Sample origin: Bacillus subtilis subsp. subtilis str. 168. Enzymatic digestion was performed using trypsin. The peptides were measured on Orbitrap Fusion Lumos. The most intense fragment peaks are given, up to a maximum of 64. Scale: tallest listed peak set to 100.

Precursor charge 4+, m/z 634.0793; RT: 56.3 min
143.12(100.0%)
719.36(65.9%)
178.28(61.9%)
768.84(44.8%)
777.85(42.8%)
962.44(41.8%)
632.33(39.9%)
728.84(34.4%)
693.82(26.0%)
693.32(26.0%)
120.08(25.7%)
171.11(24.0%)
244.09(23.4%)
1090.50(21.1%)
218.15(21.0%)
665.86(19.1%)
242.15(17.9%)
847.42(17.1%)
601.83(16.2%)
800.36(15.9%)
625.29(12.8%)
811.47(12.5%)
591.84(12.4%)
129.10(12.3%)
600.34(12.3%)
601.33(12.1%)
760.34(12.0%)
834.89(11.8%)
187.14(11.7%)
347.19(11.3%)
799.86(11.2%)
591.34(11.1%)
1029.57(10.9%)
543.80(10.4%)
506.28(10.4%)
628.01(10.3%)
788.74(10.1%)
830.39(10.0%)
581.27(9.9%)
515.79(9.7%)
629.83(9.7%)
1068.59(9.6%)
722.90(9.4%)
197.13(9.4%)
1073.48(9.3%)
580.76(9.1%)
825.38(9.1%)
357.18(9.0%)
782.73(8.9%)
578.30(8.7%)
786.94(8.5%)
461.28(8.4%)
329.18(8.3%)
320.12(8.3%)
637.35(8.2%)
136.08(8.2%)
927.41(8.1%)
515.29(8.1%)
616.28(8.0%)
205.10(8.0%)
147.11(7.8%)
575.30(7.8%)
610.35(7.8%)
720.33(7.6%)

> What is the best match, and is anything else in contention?
1. GIASNGKPFLTLMLQDQSGDIEAK - secure

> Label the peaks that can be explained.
{"120.08": "imm(F)", "129.10": "y1-H2O", "143.12": "a2", "147.11": "y1", "171.11": "b2", "218.15": "y2", "242.15": "b3", "244.09": "int QD", "329.18": "b4", "347.19": "y3", "357.18": "int LQD", "543.80": "b11++", "575.30": "y5", "591.34": "b12-H2O++", "591.84": "b12-H2O++ M+1", "600.34": "b12++", "629.83": "precursor-NH3++++", "632.33": "y6", "665.86": "b13++", "719.36": "y7", "830.39": "y8-NH3", "847.42": "y8", "962.44": "y9", "1068.59": "b11-H2O", "1073.48": "y10-NH3", "1090.50": "y10"}

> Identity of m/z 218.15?
The peak at m/z 218.15 belongs to y2, i.e. the last 2 residues (AK), charge 1+.